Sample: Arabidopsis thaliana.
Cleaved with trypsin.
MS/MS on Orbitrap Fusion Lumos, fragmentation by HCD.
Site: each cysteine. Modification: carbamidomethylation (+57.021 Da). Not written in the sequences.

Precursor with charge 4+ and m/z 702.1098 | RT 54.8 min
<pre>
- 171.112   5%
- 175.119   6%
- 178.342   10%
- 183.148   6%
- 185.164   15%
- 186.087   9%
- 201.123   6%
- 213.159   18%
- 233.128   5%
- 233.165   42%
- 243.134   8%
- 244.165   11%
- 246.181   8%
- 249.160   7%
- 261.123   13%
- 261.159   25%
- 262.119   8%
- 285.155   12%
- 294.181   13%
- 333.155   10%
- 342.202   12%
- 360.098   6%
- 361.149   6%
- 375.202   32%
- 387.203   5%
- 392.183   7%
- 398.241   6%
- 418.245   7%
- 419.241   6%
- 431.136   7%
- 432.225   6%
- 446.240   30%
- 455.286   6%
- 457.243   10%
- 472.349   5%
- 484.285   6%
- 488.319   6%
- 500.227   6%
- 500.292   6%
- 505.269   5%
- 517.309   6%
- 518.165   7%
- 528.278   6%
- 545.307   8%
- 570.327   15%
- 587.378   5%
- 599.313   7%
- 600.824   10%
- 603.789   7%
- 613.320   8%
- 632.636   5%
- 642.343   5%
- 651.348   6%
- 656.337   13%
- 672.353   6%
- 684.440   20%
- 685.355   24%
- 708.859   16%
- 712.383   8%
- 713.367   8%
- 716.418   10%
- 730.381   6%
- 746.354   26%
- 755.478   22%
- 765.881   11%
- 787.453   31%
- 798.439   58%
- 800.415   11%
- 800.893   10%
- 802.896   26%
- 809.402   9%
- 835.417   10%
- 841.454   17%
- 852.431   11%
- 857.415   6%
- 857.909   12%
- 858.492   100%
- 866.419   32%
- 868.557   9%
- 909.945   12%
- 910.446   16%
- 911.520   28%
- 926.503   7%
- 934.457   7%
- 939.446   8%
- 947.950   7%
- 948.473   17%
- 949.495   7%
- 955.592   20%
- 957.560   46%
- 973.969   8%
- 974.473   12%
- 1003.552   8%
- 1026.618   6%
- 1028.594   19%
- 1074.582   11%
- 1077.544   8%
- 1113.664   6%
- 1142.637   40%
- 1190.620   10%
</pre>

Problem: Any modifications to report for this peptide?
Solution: No modifications to list.

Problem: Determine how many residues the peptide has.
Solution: It has 24 residues.

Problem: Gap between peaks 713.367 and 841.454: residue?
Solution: The gap is 128.087, which matches lysine (K), residue mass 128.095.

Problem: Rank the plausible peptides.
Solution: LRVDGDGKPYVTDNSNYIIDLYFK
Assignment confidence: almost certain, 99%

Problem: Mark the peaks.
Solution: 294.181 y2, 457.243 y3, 570.327 y4, 685.355 y5, 798.439 y6, 911.520 y7, 1074.582 y8, 934.457 y15++, 484.285 b4, 656.337 b6, 713.367 b7, 841.454 b8, 600.824 b11++, 651.348 b12++, 708.859 b13++, 765.881 b14++, 809.402 b15++, 866.419 b16++, 947.950 b17++, 973.969 y16-H2O++, 974.473 y16-NH3++, 642.343 b12-H2O++, 800.893 b15-NH3++, 857.415 b16-H2O++, 857.909 b16-NH3++, 939.446 b17-NH3++, 342.202 internal IID, 392.183 internal DLY, 455.286 internal IIDL, 505.269 internal YIID
Likely co-fragmented peptide: LFNAVAAEDLIVK, 2+, precursor 701.90. Ions: 246.181 y2, 261.159 b2, 375.202 b3, 446.240 b4, 472.349 y4, 545.307 b5, 587.378 y5, 716.418 y6, 787.453 y7, 858.492 y8, 957.560 y9, 1028.594 y10, 1142.637 y11